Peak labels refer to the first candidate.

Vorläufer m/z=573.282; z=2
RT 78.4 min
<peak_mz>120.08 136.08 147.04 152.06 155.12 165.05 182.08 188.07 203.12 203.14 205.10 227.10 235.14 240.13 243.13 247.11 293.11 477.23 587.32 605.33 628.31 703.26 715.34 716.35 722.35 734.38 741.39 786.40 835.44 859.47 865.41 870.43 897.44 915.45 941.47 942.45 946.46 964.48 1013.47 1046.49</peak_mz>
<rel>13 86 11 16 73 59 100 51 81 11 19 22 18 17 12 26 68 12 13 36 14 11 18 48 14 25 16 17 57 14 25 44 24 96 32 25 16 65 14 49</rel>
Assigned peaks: Imm-F at 120.08, Imm-Y at 136.08, y(1) at 182.08, a(2) at 203.12, internal LE at 243.13, y(2)-H2O at 293.11, internal SFLE at 477.23, b(6) at 722.35, y(6) at 786.40, b(7) at 835.44, y(7)-H2O at 897.44, y(7) at 915.45, b(8)-H2O at 946.46, b(8) at 964.48, y(8) at 1046.49
Top hit: VMEKSFLEY [99%]
Chemical formula: C53H80N10O16S; Calculated mass: 1144.5474 Da; Intensity explained: 52%; Bonds covered: 6 of 8; Species: Homo sapiens; Observed mass: 1144.549 Da; Residues whose order the peaks leave open: K4-F6

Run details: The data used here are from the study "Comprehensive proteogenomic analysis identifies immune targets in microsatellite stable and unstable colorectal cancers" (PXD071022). The biological material was derived from Homo sapiens. Sample details: material: primary tumor tissue (rectum); clinical group: rectum adenocarcinoma; extract: HLA class I peptides (W6/32 immunoprecipitation). Proteolytic digestion was not part of the sample preparation. Instrument used: Orbitrap Ascend.